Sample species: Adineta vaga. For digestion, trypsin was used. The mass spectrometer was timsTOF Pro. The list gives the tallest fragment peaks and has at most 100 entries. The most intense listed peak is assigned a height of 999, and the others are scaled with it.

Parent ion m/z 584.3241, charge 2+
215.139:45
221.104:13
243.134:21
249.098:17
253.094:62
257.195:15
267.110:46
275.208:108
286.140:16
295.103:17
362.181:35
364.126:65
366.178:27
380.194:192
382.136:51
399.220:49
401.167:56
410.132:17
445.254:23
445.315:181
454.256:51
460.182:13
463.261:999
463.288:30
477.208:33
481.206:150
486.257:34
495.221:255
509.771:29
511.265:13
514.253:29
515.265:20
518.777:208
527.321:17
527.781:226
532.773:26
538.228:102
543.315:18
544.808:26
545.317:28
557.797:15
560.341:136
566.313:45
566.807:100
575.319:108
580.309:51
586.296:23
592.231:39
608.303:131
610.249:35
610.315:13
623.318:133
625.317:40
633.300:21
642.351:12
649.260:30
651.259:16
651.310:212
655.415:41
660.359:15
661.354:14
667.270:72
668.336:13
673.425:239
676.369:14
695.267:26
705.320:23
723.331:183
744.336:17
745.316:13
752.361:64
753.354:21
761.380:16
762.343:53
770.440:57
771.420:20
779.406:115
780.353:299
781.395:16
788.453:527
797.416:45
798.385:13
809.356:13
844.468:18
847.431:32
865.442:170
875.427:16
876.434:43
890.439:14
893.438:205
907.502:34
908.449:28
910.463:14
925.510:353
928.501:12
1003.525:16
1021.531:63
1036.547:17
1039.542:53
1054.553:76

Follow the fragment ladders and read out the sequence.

The uncharged mass of the precursor at m/z 584.3241 (2+) is 1166.634 Da.

y-ion ladder, read starting at the C-terminus, from H2O plus a proton (19.018):
y2 275.208: +256.190 = a mass that would fit K + K
y4 445.315: +170.107 = perhaps A + V, or G + L/I (order unknown)
y5 560.341: +115.026 = D
y6 673.425: +113.084 = L/I
y7 788.453: +115.028 = D
y8 925.510: +137.057 = H
y9 1054.553: +129.043 = E
Intact peptide (MH+) less the final y ion: 113.09 = L/I

We read the b series from the N-terminus, starting from a proton (1.007):
b2 243.134: +242.127 = perhaps E + L/I, or K + N (order unknown)
b3 380.194: +137.060 = H
b4 495.221: +115.027 = D
b5 608.303: +113.082 = L/I
b6 723.331: +115.028 = D
b7 780.353: +57.022 = G
b8 893.438: +113.085 = L/I
b9 1021.531: +128.093 = K
From the end of the b ladder to the whole peptide (MH+, less water): 128.10 = K

Peptide: LEHDIDGLKK | calculated mass: 1166.630 Da. The steps do not tell L from I, so the letters chosen there are not shown by the ladders.

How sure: 99%
What each peak is: 463.261 (y8(2+)) | 788.453 (y7) | 925.510 (y8) | 780.353 (b7) | 495.221 (b4) | 673.425 (y6) | 527.781 (y9(2+)) | 518.777 (y9-H2O(2+)) | 893.438 (b8) | 380.194 (b3) | 723.331 (b6) | 445.315 (y4) | 865.442 (a8) | 481.206 (int. HDID) | 560.341 (y5) | 608.303 (b5) | 575.319 (precursor-H2O(2+)) | 275.208 (y2) | 1054.553 (y9) | 364.126 (int. EHD-H2O) | 752.361 (a7) | 1021.531 (b9) | 253.094 (int. HD) | 770.440 (y7-H2O) | 401.167 (int. DIDG) | 762.343 (b7-H2O) | 580.309 (a5) | 454.256 (y8-H2O(2+)) | 382.136 (int. EHD) | 267.110 (int. EH) | 215.139 (a2) | 655.415 (y6-H2O) | 362.181 (b3-H2O) | 907.502 (y8-H2O) | 477.208 (b4-H2O) | 366.178 (int. HDI) | 705.320 (b6-H2O) | 243.134 (b2) | 771.420 (y7-NH3) | 543.315 (y5-NH3) | 1036.547 (y9-H2O) | 249.098 (int. EH-H2O) | 875.427 (b8-H2O) | 1003.525 (b9-H2O) | 286.140 (int. IDG) | 257.195 (y2-H2O) | 511.265 (b9(2+))